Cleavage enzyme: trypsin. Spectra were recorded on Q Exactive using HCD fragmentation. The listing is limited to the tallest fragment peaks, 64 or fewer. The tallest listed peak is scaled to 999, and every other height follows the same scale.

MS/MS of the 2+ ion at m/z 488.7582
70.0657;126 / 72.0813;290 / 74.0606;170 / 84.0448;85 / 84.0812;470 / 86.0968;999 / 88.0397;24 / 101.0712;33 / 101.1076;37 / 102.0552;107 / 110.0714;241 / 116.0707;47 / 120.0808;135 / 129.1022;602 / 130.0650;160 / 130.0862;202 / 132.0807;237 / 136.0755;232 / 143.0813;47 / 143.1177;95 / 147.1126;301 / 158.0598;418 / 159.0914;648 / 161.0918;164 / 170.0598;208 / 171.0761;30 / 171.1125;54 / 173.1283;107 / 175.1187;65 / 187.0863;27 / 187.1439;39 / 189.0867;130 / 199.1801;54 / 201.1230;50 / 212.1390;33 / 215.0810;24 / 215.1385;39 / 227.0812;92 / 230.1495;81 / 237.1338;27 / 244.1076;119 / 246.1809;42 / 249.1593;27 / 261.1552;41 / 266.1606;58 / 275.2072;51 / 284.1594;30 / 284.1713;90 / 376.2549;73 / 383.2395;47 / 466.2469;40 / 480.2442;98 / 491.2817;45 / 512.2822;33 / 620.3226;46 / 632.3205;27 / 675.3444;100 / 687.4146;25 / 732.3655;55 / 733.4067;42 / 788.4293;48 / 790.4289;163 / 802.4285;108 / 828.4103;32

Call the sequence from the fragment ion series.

In neutral form, the 2+ precursor at m/z 488.7582 has a mass of 975.502 Da.

Starting from water plus a proton (19.018), the y series reads from the C-terminus:
y1 147.1126: +128.0948 = K
y2 284.1713: +137.0587 = H
y3 383.2395: +99.0682 = V
y4 512.2822: +129.0427 = E
y5 675.3444: +163.0622 = Y
y6 788.4293: +113.0849 = L/I
From the final y ion to the whole peptide (MH+): 188.08 = a gap consistent with G + M, or S + T

Putting the steps together: [188.08]LYEVHK. This is not a full sequence. Each L may be isoleucine.

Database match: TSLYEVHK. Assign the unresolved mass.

TS weighs 188.080, for the gap of 188.08.
The whole peptide comes to 975.503 Da, against 975.502 measured.

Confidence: confident
Labelled peaks: immonium V (72.0813) | a1 (74.0606) | immonium E-H2O (84.0448) | immonium K-NH3 (84.0812) | immonium L/I (86.0968) | immonium K (101.1076) | immonium E (102.0552) | immonium H (110.0714) | y1-H2O (129.1022) | y1-NH3 (130.0862) | immonium Y (136.0755) | y1 (147.1126) | a2 (161.0918) | b2-H2O (171.0761) | b2 (189.0867) | y2-H2O (266.1606) | b3-H2O (284.1594) | y2 (284.1713) | y3 (383.2395) | prec-NH3^2+ (480.2442) | y4 (512.2822) | y5 (675.3444) | y6 (788.4293)